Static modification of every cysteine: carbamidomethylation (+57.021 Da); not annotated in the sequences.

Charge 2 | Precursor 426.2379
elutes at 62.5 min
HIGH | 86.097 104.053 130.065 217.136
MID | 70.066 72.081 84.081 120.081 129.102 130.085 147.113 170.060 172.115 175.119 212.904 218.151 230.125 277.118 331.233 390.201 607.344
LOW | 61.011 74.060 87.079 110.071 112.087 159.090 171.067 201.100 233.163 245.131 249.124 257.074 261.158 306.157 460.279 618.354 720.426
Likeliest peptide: MLFELAK
ID confidence: 99%
Other candidates: none in contention
Mods: none | Chemical formula: C40H66N8O10S | Calculated monoisotopic mass: 850.4623 Da | Error: -1.2 ppm | Bonds covered: 6 of 6 | Protein: Uncharacterized protein (DPMN_012818, A0A9D4S366) | Location: 729-735
Annotation: y1 at 147.113, y2 at 218.151, y3 at 331.233, y4 at 460.279, y5 at 607.344, y6 at 720.426, b2 at 245.131, y1-H2O at 129.102, y1-NH3 at 130.085, a2 at 217.136, int(LF-CO) at 233.163, int(FE-CO) at 249.124, int(LF) at 261.158, int(FE) at 277.118, int(LFE) at 390.201, imm. K-NH3 at 84.081, imm. L/I at 86.097, imm. M at 104.053, imm. F at 120.081

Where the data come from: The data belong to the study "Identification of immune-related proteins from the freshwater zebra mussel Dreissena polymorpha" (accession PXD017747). The sample is from Dreissena polymorpha. The protein sample was treated with trypsin for digestion. Note that the instrument was Q Exactive HF.